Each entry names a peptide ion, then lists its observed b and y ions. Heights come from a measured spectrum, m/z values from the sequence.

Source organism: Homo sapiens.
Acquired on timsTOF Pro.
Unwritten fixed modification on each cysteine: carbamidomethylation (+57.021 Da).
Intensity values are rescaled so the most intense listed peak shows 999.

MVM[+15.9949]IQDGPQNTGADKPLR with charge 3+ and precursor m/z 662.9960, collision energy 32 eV
* 378.152 287 = b3
* 385.256 999 = y3
* 491.236 418 = b4
* 513.351 647 = y4
* 598.823 893 = y11 2+
* 627.333 90 = y12 2+
* 628.378 328 = y5
* 699.415 123 = y6
* 748.876 98 = y14 2+
* 756.436 418 = y7
* 857.484 336 = y8
* 878.936 377 = y16 2+
* 928.470 565 = y17 2+
* 1253.660 508 = y12

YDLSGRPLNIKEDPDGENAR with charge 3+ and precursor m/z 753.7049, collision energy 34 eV
* 246.156 97 = y2
* 279.098 309 = b2
* 360.199 23 = y3
* 379.675 19 = y7 2+
* 392.182 60 = b3
* 479.214 206 = b4
* 508.762 178 = b9 2+
* 546.263 611 = y5
* 565.304 167 = b10 2+
* 565.757 363 = y10 2+
* 622.299 182 = y11 2+
* 629.351 114 = b11 2+
* 661.290 223 = y6
* 679.321 134 = y12 2+
* 692.336 85 = b6
* 693.872 376 = b12 2+
* 751.386 363 = b13 2+
* 758.343 999 = y7
* 784.389 97 = y14 2+
* 789.389 140 = b7
* 799.912 140 = b14 2+
* 857.426 301 = b15 2+
* 873.370 275 = y8
* 890.950 85 = y16 2+
* 902.473 134 = b8
* 934.466 186 = y17 2+
* 950.458 43 = b17 2+
* 991.008 138 = y18 2+
* 1002.412 91 = y9
* 1016.516 138 = b9
* 1042.998 78 = b19 2+
* 1048.522 95 = y19 2+
* 1129.600 105 = b10
* 1130.507 126 = y10
* 1243.591 43 = y11
* 1257.695 97 = b11
* 1386.738 21 = b12
* 1501.765 27 = b13

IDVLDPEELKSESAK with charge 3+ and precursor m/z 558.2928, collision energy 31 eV
* 229.118 108 = b2
* 305.182 175 = y3
* 328.187 634 = b3
* 510.764 224 = y9 2+
* 521.257 168 = y5
* 559.290 999 = y10 2+
* 616.804 645 = y11 2+
* 620.327 179 = b11 2+
* 649.352 127 = y6
* 673.346 231 = y12 2+
* 722.880 253 = y13 2+
* 762.436 324 = y7
* 780.394 153 = y14 2+
* 782.393 201 = b7
* 891.478 157 = y8
* 1020.521 183 = y9
* 1024.520 41 = b9
* 1117.573 451 = y10

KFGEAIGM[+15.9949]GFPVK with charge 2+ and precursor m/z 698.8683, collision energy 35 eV
* 276.171 309 = b2
* 333.192 72 = b3
* 343.234 999 = y3
* 462.235 453 = b4
* 490.302 296 = y4
* 533.272 342 = b5
* 547.324 335 = y5
* 646.356 447 = b6
* 694.359 138 = y6
* 703.377 270 = b7
* 751.381 500 = y7
* 850.413 309 = b8
* 864.465 348 = y8
* 907.434 414 = b9
* 935.502 348 = y9
* 1054.503 217 = b10
* 1064.545 381 = y10
* 1121.566 808 = y11
* 1250.624 171 = b12
* 1268.634 690 = y12

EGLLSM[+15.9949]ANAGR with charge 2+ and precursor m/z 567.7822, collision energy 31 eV
* 232.140 391 = y2
* 300.155 249 = b3
* 303.178 591 = y3
* 413.239 209 = b4
* 417.220 635 = y4
* 488.258 733 = y5
* 500.271 324 = b5
* 635.293 209 = y6
* 718.344 213 = b7
* 722.325 999 = y7
* 835.409 377 = y8
* 948.493 107 = y9
* 1005.515 107 = y10

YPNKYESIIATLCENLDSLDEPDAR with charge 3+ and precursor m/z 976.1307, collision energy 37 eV
* 361.183 312 = y3
* 451.714 616 = y8 2+
* 458.236 660 = y4
* 587.278 312 = y5
* 590.306 705 = b10 2+
* 640.830 428 = b11 2+
* 702.305 847 = y6
* 795.367 375 = b6
* 823.870 553 = y14 2+
* 841.908 437 = b14 2+
* 874.394 464 = y15 2+
* 902.421 999 = y8
* 1012.985 526 = b17 2+
* 1017.448 571 = y9
* 1130.532 357 = y10
* 1235.078 705 = b21 2+
* 1244.575 535 = y11
* 1280.652 178 = b11
* 1333.634 464 = y23 2+
* 1373.618 214 = y12

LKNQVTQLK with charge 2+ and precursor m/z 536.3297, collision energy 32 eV
* 242.186 267 = b2
* 260.197 319 = y2
* 356.229 296 = b3
* 388.255 208 = y3
* 484.288 32 = b4
* 489.303 322 = y4
* 583.356 70 = b5
* 588.372 146 = y5
* 684.404 32 = b6
* 716.430 299 = y6
* 812.462 214 = b7
* 830.473 999 = y7
* 958.568 29 = y8